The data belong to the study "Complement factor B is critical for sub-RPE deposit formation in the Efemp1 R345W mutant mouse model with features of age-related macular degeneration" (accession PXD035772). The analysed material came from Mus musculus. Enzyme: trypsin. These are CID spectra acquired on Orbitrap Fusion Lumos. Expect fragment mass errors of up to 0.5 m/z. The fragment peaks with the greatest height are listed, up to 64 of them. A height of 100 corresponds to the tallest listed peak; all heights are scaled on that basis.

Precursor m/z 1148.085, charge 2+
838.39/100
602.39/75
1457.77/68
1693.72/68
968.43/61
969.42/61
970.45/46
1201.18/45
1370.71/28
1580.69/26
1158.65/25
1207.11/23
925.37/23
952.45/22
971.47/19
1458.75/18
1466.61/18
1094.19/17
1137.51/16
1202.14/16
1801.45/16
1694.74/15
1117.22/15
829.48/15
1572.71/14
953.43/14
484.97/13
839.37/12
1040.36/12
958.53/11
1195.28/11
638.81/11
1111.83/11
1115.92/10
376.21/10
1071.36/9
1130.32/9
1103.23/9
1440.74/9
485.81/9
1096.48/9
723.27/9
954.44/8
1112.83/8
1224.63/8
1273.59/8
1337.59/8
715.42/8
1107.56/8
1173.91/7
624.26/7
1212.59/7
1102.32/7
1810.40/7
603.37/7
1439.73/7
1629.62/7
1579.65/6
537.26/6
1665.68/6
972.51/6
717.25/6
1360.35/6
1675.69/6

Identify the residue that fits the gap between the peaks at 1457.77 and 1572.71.
The residue matching the gap of 114.94 is aspartate (D), residue mass 115.03.

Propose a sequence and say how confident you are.
(+229.16)-C(+57.02)FSVDSPDSLENIPEK(+229.16)
Reliability: almost certain

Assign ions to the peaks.
m/z 376.21: y1
m/z 537.26: b2
m/z 602.39: y3
m/z 603.37: y3 iso1
m/z 624.26: b3
m/z 715.42: y4
m/z 723.27: b4
m/z 829.48: y5
m/z 838.39: b5
m/z 839.37: b5 iso1
m/z 925.37: b6
m/z 958.53: y6
m/z 1137.51: b8
m/z 1158.65: y8
m/z 1224.63: b9
m/z 1273.59: y9
m/z 1337.59: b10
m/z 1370.71: y10
m/z 1439.73: y11-H2O
m/z 1440.74: y11-NH3
m/z 1457.77: y11
m/z 1458.75: y11 iso1
m/z 1466.61: b11
m/z 1572.71: y12
m/z 1580.69: b12
m/z 1665.68: a13
m/z 1675.69: b13-H2O
m/z 1693.72: b13
m/z 1694.74: b13 iso1

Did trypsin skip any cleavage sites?
Count: 0.

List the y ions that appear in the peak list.
y1, y3, y4, y5, y6, y8, y9, y10, y11 and y12.